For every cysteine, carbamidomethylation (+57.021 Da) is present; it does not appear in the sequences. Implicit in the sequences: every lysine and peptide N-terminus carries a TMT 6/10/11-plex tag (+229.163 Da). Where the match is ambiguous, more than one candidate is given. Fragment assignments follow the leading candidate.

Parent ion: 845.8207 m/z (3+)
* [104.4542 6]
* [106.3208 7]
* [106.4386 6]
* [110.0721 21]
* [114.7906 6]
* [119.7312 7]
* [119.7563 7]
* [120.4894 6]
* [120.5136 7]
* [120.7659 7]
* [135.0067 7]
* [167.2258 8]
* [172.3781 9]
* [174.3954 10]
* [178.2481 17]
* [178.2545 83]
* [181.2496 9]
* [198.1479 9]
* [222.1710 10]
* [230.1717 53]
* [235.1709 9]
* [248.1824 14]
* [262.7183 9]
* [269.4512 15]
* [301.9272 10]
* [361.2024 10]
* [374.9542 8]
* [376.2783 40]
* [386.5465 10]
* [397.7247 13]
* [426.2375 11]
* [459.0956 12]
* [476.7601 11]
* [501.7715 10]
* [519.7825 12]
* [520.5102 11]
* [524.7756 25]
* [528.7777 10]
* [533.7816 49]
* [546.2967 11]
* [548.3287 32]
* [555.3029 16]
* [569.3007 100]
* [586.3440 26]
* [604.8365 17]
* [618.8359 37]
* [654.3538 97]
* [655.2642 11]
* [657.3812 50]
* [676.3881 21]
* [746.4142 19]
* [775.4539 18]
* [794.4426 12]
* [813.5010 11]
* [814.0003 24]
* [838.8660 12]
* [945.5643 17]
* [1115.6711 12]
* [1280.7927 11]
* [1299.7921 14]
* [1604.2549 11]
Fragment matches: 376.2783 [y1], 548.3287 [y3], 676.3881 [y4], 775.4539 [y5], 945.5643 [y7], 1115.6711 [y9], 1299.7921 [y11], 586.3440 [b4], 657.3812 [b5], 794.4426 [b6], 397.7247 [b6^2], 426.2375 [b7^2], 476.7601 [b8^2], 533.7816 [b9^2], 569.3007 [b10^2], 618.8359 [b11^2], 654.3538 [b12^2], 746.4142 [b14^2], 524.7756 [b9-H2O^2], 110.0721 [H immonium], 230.1717 [whole tag]
Peptide matches: {"VDAAAHGTNAVAIAVVAVQGDK": 0.99}
Elemental formula: C105[13C]8H189N29[15N]2O34 | Matched intensity: 58% | Bonds covered: 16 of 21 | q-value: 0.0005 | Species: Desulfitobacterium hafniense | Order taken from the database: V1-A4, V16-A17, G20-D21

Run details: In terms of species, the sample is from Desulfitobacterium hafniense DCB-2. Sample conditions: strain: DCB-2; material: cells; extract: OFF-Gel peptide fraction; fraction: 12. The peptides result from digestion with trypsin. MS/MS on Orbitrap Fusion Lumos, fragmentation by HCD.